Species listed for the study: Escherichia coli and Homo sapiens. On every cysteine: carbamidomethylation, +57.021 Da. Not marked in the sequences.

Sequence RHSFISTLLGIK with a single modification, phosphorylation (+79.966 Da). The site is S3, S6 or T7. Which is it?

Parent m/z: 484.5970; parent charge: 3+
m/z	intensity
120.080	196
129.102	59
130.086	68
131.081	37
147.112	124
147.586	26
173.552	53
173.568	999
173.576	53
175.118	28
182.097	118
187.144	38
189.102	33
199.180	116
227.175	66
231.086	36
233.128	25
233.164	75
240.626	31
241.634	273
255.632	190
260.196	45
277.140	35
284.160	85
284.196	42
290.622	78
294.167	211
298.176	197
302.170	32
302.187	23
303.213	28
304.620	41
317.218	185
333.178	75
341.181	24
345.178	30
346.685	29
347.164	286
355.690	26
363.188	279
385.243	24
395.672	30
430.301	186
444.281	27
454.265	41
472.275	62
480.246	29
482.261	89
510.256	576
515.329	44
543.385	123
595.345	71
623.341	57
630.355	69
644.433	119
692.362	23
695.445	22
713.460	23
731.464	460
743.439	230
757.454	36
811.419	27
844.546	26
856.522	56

A fit to b3++ at 231.086, b4++ at 304.620 and y7 at 731.464 is obtained with S3 and not with S6. The modification must be on S3, not on T7, to fit b4++ at 304.620, y6 at 644.433 and y7 at 731.464. The site of modification is S3; the peptide is RHS(+79.97)FISTLLGIK.

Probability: 0.99
Fragment ions:
147.112,y1
260.196,y2
317.218,y3
430.301,y4
543.385,y5
644.433,y6
731.464,y7
844.546,y8
294.167,b2
147.586,b2++
231.086,b3++
304.620,b4++
129.102,y1-H2O
130.086,y1-NH3
713.460,y7-H2O
277.140,b2-NH3
363.188,b3-H3PO4
182.097,b3-H3PO4++
510.256,b4-H3PO4
255.632,b4-H3PO4++
623.341,b5-H3PO4
355.690,b6-H3PO4++
395.672,b6-H2O++
811.419,b7-H3PO4
199.180,int LL-CO
227.175,int LL
284.160,int IST-H2O
284.196,int LLG
302.170,int IST
385.243,int TLLG
120.080,immonium F